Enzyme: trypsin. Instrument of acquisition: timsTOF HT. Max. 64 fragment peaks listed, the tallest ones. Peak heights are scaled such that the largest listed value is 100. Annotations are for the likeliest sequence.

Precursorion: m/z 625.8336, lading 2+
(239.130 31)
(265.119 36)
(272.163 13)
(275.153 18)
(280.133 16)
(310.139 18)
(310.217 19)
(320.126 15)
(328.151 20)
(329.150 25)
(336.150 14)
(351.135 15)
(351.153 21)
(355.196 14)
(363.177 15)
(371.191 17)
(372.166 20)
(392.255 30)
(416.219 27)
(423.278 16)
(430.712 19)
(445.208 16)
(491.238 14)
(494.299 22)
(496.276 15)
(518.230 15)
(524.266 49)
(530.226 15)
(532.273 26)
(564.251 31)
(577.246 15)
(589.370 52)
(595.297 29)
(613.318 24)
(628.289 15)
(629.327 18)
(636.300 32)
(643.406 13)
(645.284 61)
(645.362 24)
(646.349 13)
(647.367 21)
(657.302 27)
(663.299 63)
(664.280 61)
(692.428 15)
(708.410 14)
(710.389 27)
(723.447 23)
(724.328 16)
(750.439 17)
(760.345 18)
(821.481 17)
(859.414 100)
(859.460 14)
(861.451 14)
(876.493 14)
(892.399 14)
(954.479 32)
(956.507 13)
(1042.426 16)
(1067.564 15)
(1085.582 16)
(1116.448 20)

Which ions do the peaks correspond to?
| m/z | ion |
|---|---|
| 392.255 | y3 +LLF |
| 265.119 | b2 +TY |
| 336.150 | b3 +A |
| 663.299 | b6 +PET |
| 760.345 | b7 +P |
| 859.414 | b8 +V |
| 1085.582 | b10 +LL |
| 645.284 | b6-H2O |
| 954.479 | b9-H2O |
| 1067.564 | b10-H2O |
| 310.139 | PET-H2O internal |
| 328.151 | PET internal |
| 524.266 | PETPV internal |

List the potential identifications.
TYAPETPVLLF
How sure: firm

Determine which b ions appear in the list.
b2, b3, b6, b7, b8 and b10.

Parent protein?
Carbohydrate binding family 6 (Cthe_2193, A3DHG6), residues 202 to 212.

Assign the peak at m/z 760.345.
The identity of the m/z 760.345 peak is b7: the first 7 residues (TYAPETP), charge 1+.